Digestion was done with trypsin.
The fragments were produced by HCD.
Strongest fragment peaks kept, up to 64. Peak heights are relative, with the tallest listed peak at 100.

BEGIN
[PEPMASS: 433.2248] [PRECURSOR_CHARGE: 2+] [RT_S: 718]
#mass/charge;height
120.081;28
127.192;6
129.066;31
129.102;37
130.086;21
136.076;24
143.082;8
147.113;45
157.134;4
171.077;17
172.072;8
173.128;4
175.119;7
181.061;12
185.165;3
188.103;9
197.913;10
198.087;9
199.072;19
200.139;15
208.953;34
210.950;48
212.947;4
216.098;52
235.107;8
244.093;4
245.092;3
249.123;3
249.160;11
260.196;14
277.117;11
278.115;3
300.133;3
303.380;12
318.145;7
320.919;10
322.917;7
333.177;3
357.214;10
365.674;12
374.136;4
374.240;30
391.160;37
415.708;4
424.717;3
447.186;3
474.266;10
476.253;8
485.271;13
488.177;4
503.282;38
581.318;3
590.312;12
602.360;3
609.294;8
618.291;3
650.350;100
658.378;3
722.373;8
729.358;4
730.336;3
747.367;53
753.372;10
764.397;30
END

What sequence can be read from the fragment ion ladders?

From precursor m/z 433.2248 and charge 2+, the neutral mass comes to 864.435 Da.

From the C-terminus, the y series, with water plus one proton (19.018) as its origin:
y1 147.113: +128.095 = K
y2 260.196: +113.083 = L/I
y3 374.240: +114.044 = N
y4 503.282: +129.042 = E
y5 650.350: +147.068 = F
y6 764.397: +114.047 = N
The last y ion falls 101.05 short of MH+, which corresponds to T

The matched peptide reads TNFENIK and has a calculated mass of 864.434 Da. Note that the steps do not separate L from I.

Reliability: 99%
Peak assignments:
ion	m/z
imm F	120.081
y1-H2O+	129.102
y1-NH3+	130.086
y1+	147.113
a2+	188.103
b2-H2O+	198.087
b2-NH3+	199.072
b2+	216.098
internal-EN	244.093
internal-FE-CO	249.123
y2+	260.196
internal-FE	277.117
y3-NH3+	357.214
y3+	374.240
internal-NFE	391.160
y4-H2O+	485.271
y4+	503.282
y5+	650.350
y6-NH3+	747.367
y6+	764.397